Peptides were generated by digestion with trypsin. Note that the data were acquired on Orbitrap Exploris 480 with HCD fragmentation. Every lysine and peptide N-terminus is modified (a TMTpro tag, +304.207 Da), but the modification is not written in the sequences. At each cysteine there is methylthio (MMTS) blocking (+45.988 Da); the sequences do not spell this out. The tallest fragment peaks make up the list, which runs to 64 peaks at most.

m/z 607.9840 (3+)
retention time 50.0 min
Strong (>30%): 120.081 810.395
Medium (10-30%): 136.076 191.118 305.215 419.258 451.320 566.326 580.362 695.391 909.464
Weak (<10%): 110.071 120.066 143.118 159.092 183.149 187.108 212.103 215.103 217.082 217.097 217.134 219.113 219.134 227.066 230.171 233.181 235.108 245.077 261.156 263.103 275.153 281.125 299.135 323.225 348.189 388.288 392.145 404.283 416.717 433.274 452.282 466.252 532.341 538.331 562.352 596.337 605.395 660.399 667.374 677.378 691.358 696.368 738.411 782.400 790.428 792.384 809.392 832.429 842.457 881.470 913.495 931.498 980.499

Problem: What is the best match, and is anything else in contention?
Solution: NFEDVAFDEK (prob. 99%)

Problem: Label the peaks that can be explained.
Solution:
ion	m/z
imm F	120.081
internal DV-28	187.108
internal AF-28	191.118
internal DV	215.103
internal ED-28	217.082
internal AF	219.113
internal ED-18	227.066
internal FD-28	235.108
internal ED	245.077
internal FD	263.103
tag ion	305.215
internal FED	392.145
b1	419.258
y1	451.320
a2	538.331
y2-18	562.352
b2	566.326
y2	580.362
a3	667.374
y3-18	677.378
y3	695.391
a4	782.400
b4-18	792.384
b4	810.395
y4	842.457
a5	881.470
b5	909.464
y5	913.495
b6	980.499

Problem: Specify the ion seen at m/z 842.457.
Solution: The signal at m/z 842.457 is annotated y4: the last 4 residues (FDEK), charge 1+.

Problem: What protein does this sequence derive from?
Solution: Protein disulfide-isomerase (P4HB, P07237), residues 376 to 385.